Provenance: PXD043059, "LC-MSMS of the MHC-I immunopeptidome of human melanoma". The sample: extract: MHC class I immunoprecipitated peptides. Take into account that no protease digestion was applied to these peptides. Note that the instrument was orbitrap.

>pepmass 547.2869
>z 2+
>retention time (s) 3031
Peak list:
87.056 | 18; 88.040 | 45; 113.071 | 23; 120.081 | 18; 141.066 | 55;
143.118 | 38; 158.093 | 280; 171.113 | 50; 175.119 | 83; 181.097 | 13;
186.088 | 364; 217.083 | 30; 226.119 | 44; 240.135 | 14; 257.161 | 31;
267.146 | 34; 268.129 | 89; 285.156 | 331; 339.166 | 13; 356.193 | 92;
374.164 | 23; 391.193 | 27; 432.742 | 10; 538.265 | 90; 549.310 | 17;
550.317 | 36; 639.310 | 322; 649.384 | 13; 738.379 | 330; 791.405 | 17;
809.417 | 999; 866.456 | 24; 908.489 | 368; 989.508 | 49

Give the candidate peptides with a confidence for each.
NAVAVTFSER
Certainty: confident, 99%

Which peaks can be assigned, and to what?
* 87.056 = a(1)
* 120.081 = imm(F)
* 143.118 = int(AV-CO)
* 158.093 = a(2)
* 171.113 = int(AV)
* 175.119 = y(1)
* 186.088 = b(2)
* 217.083 = int(SE)
* 257.161 = a(3)
* 267.146 = b(3)-H2O
* 268.129 = b(3)-NH3
* 285.156 = b(3)
* 339.166 = b(4)-NH3
* 356.193 = b(4)
* 374.164 = y(3)-NH3
* 391.193 = y(3)
* 538.265 = y(4)
* 639.310 = y(5)
* 738.379 = y(6)
* 791.405 = y(7)-H2O
* 809.417 = y(7)
* 908.489 = y(8)

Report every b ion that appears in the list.
b2, b3 and b4.

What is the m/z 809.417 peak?
The ion y(7) accounts for m/z 809.417: the last 7 residues (AVTFSER), charge 1+.

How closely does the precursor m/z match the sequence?
+2.6 ppm, based on a calculated m/z of 547.2855.